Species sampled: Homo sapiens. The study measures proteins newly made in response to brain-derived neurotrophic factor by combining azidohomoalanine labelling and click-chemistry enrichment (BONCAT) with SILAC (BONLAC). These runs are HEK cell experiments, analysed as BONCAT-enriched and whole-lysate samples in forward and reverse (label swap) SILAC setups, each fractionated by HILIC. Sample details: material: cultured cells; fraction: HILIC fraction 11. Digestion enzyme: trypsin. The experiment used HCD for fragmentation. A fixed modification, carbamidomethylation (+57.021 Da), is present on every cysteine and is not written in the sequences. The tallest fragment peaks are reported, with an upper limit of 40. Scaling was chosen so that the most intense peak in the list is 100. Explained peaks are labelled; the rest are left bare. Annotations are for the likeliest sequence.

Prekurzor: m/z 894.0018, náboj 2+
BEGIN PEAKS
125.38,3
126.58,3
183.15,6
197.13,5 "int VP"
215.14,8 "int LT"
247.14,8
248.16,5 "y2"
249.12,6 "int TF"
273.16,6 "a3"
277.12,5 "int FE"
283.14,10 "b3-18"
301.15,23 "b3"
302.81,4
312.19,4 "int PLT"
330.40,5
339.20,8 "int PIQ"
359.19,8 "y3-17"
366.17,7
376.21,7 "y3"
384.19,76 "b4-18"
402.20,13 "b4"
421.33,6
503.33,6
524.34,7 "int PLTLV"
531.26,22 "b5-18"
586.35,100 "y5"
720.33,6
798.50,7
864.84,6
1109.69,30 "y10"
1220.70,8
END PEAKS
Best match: (carb)-GSLTFEPLTLVPIQTK
Match probability: 90%
Modified residues: carbamylation on the N-terminus
Formula: C82H135N19O25
Monoisotopic mass: 1785.9877 Da
Precursor error: +0.8 ppm
Share of listed intensity explained: 82%
From protein: Xaa-Pro aminopeptidase 1 (XPNPEP1, Q9NQW7)
Position in protein: 555-570
Species: Homo sapiens
Stretches of unproven order: G1-L3, F5-E6, P7-V11, P12-I13, T15-K16